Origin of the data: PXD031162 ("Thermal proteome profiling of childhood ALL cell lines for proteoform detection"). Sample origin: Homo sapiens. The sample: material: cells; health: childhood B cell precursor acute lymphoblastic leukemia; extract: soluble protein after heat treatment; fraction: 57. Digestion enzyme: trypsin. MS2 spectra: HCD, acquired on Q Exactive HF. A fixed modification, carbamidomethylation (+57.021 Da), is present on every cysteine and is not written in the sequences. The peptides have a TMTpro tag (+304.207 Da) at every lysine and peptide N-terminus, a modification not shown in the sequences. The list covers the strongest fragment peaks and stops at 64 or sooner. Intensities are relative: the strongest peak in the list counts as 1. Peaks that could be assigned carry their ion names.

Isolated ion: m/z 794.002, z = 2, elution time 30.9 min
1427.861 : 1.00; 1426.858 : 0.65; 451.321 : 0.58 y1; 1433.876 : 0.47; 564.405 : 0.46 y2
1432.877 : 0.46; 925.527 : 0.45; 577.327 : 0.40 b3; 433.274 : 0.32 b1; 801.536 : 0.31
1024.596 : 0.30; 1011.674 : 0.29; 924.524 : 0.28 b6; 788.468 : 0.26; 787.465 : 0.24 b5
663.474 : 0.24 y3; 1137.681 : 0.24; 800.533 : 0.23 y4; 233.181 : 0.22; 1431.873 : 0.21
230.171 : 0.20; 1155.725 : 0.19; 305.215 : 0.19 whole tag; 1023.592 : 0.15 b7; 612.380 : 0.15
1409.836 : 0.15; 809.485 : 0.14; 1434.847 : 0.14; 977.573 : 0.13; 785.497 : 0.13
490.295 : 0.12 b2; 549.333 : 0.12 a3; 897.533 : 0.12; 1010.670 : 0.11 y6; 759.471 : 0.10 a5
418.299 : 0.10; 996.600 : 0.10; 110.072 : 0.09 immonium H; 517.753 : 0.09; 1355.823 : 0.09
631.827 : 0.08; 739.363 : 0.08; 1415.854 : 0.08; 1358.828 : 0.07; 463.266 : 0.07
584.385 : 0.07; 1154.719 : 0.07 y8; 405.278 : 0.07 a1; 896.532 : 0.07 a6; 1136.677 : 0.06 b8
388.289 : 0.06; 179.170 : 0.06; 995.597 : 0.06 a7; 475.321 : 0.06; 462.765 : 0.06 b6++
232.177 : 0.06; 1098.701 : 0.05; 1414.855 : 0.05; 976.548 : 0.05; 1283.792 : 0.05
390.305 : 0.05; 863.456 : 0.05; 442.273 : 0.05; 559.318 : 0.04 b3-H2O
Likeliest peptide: QGSPIHVLK, 99%
Molecular formula: C60[13C]14H125N15[15N]4O18
Monoisotopic mass: 1585.9801 Da
Intensity explained: 35%
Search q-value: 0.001
Protein's organism: Homo sapiens
Order taken from the database: P4-I5